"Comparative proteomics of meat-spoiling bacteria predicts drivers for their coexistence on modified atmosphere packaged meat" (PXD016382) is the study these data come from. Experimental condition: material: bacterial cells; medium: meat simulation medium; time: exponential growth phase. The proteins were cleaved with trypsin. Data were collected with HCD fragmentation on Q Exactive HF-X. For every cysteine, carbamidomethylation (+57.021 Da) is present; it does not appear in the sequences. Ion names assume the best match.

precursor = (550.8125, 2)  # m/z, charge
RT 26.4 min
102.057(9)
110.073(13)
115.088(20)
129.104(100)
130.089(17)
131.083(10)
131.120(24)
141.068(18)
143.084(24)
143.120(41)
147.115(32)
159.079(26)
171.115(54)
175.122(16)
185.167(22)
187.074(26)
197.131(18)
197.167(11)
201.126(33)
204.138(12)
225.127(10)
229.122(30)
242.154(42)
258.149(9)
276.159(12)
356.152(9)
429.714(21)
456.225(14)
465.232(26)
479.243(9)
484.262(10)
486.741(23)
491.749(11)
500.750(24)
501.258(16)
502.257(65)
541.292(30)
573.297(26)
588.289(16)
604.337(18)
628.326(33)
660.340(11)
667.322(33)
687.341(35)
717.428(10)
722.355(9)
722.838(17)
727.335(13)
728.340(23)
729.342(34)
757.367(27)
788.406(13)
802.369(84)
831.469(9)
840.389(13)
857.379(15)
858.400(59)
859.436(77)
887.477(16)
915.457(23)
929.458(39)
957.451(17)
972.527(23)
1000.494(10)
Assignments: y1 +R = 175.12, y5 = 660.34, y7 +AQ = 859.44, y8 +I = 972.53
Match: KIAQIENER
Match probability: 0.90
Runners-up: none
Theoretical neutral mass: 1099.5986 Da
Explained intensity: 8%
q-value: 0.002
Protein: Uncharacterized protein (RAK27_02935, A0AAW9JVE4)
Taxon: Carnobacterium maltaromaticum
Observed mass: 1099.610 Da
Order not fixed by the main ion series: A3-Q4, I5-E8